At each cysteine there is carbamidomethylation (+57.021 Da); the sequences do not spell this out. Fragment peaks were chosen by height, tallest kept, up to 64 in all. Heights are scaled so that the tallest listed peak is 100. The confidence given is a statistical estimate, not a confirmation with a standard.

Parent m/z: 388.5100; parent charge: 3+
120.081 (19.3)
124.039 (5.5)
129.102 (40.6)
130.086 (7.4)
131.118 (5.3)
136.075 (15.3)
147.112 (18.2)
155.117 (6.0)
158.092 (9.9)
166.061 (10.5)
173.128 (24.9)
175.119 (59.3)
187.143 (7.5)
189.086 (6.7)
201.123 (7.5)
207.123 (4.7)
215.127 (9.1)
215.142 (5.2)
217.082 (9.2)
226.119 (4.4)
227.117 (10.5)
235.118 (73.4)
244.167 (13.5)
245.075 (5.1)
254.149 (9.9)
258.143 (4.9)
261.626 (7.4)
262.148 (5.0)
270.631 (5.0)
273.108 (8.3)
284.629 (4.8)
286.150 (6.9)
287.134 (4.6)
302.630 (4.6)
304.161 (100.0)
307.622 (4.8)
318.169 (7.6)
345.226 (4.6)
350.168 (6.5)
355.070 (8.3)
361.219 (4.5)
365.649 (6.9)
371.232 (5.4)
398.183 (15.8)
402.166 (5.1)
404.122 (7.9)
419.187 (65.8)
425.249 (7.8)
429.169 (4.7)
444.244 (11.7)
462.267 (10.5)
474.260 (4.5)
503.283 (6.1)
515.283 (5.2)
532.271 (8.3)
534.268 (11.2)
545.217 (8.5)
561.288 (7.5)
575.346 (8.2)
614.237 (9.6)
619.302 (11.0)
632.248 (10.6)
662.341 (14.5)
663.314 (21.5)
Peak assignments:
304.161,y2
235.118,b2
419.187,y3
175.119,y1
173.128,SL-CO internal
398.183,b3
136.075,imm(Y)
619.302,y5
632.248,b5
158.092,y1-NH3
614.237,b5-H2O
217.082,DE-CO internal
545.217,b4
532.271,y4
201.123,SL internal
286.150,y2-H2O
245.075,DE internal
307.622,b5-H2O²⁺
207.123,a2
287.134,y2-NH3
Proposed peptide: PHYM[Oxidation]SLDER
Reliability: secure, 99%
Competing matches: none in contention
Modified residues: oxidation on M4
Precursor mass error: +0.4 ppm
Backbone bonds with an ion: 7 of 8
Organism: Mus musculus
Cleavage: one end was not made by the enzyme
Stretches of unproven order: P1-H2

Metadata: The origin of the sample is Mus musculus. Peptides were produced with trypsin as the protease. The peptide ions were fragmented by HCD; the mass spectrometer was Q Exactive HF.